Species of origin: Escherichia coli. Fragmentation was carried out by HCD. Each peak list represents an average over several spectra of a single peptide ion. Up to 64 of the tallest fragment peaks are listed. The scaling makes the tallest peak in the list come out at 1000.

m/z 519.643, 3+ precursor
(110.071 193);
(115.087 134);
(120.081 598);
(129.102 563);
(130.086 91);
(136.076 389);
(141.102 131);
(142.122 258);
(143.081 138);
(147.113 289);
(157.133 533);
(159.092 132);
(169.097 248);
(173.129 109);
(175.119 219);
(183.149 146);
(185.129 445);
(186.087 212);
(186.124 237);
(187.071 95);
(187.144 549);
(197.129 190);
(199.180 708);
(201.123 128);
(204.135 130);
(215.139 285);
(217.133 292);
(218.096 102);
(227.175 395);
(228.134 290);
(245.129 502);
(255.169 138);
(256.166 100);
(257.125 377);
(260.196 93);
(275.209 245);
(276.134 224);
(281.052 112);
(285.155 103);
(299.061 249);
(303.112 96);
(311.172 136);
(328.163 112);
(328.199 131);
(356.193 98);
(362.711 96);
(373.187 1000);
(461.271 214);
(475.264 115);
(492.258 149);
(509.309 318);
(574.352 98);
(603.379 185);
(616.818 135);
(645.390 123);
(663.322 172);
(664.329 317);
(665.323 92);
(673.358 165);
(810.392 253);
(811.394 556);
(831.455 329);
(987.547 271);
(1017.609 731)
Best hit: IAAANVPAFVSGKALK 0.90
Share of listed intensity explained: 29%; Source protein: DNA-binding protein HU-alpha (hupA, P0ACF0); Protein positions: 71-86; Taxon: Escherichia coli; Order not fixed by the main ion series: I1-A2, A4-V6, P7-V10, S11-A14
What each peak is:
F immonium: 120.081
y(1)-H2O: 129.102
y(1)-NH3: 130.086
y(1): 147.113
a(2): 157.133
b(2): 185.129
b(3): 256.166
AAN internal: 257.125
y(2): 260.196
ANV internal: 285.155
NVP internal: 311.172
AAAN internal: 328.163
AANV internal: 356.193
y(10)^2+: 509.309
y(6): 603.379
y(10): 1017.609